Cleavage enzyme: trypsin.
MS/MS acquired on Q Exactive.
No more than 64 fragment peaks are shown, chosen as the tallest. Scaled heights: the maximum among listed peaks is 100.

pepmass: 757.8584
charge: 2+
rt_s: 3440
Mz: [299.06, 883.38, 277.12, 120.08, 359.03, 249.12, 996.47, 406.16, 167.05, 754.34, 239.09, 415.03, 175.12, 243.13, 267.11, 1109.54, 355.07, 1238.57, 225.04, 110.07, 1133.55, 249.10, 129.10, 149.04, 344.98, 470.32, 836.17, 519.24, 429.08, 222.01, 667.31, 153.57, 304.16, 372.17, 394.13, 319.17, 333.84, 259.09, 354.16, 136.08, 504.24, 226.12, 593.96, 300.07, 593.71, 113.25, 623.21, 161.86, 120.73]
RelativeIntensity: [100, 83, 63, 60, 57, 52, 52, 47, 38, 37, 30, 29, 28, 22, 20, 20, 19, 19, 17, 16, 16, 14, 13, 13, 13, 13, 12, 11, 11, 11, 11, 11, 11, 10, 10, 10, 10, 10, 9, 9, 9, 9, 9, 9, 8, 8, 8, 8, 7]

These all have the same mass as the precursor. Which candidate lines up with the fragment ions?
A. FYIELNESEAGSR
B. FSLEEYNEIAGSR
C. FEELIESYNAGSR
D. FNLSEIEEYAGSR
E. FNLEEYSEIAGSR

C, i.e. FEELIESYNAGSR.

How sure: 99%
Identified fragments:
mz,ion
175.12,y1
319.17,y3
504.24,y5
667.31,y6
754.34,y7
883.38,y8
996.47,y9
1109.54,y10
1238.57,y11
277.12,b2
406.16,b3
519.24,b4
249.12,a2
243.13,int. EL
259.09,int. EE
354.16,int. EEL-H2O
372.17,int. EEL
120.08,imm. F
136.08,imm. Y